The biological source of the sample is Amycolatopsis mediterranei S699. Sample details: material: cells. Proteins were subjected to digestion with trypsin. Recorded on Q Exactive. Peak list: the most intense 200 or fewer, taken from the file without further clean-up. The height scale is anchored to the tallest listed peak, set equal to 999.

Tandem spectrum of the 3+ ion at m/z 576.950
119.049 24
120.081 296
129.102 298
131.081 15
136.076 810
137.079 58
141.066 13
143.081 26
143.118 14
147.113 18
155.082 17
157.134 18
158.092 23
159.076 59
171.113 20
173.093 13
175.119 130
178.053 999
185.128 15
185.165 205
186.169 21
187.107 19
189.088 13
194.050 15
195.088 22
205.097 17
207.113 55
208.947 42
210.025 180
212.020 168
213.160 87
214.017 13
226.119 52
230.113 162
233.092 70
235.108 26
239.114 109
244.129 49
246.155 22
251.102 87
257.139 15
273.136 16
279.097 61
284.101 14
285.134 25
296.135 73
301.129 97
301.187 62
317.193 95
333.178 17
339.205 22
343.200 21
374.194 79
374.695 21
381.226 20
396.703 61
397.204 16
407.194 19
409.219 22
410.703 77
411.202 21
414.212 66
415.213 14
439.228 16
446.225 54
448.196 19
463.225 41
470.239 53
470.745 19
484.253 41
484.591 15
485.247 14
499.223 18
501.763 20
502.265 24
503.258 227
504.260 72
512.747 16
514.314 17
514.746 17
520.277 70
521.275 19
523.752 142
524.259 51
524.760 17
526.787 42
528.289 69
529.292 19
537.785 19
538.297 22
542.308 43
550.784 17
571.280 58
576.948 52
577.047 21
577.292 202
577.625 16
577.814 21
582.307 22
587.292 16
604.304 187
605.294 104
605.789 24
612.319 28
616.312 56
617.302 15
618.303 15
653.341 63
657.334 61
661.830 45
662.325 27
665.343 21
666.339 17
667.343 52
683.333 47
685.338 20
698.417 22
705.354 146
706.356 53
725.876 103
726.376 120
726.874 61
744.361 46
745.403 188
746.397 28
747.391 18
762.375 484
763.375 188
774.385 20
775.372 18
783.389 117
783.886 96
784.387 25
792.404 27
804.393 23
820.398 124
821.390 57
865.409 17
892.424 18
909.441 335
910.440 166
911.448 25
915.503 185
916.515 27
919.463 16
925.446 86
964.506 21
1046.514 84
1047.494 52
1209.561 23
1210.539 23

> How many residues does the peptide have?
15 residues.

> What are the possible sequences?
YDKLYHFGTTGEAAR [99%]

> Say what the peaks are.
120.081 immonium F, 131.081 int GT-CO, 136.076 immonium Y, 137.079 immonium Y isotope, 141.066 int GT-H2O, 143.081 int AA, 158.092 y1-NH3, 159.076 int GT, 175.119 y1, 205.097 int FG, 244.129 int DK, 246.155 y2, 251.102 a2, 257.139 int HF-CO, 273.136 int YH-CO, 279.097 b2, 285.134 int HF, 301.129 int YH, 317.193 y3, 407.194 b3, 410.703 b6++, 411.202 b6++ isotope, 414.212 int LYH, 415.213 int LYH isotope, 446.225 y9-H2O++, 448.196 int YHF, 484.253 y13+++, 484.591 y13+++ isotope, 485.247 y5-H2O, 502.265 b4-H2O, 503.258 y5, 504.260 y5 isotope, 512.747 b8++, 514.746 y10-H2O++, 520.277 b4, 521.275 b4 isotope, 523.752 y10++, 542.308 int KLYH, 571.280 prec-NH3+++, 576.948 prec+++, 604.304 y6, 661.830 y12++, 683.333 b5, 705.354 y7, 706.356 y7 isotope, 725.876 y13++, 726.376 y13++ isotope, 726.874 y13++ 2nd isotope, 744.361 y8-H2O, 762.375 y8, 763.375 y8 isotope, 774.385 y14-H2O++, 783.389 y14++, 783.886 y14++ isotope, 784.387 y14++ 2nd isotope, 792.404 a6, 820.398 b6, 892.424 y9-NH3, 909.441 y9, 910.440 y9 isotope, 911.448 y9 2nd isotope, 1046.514 y10, 1209.561 y11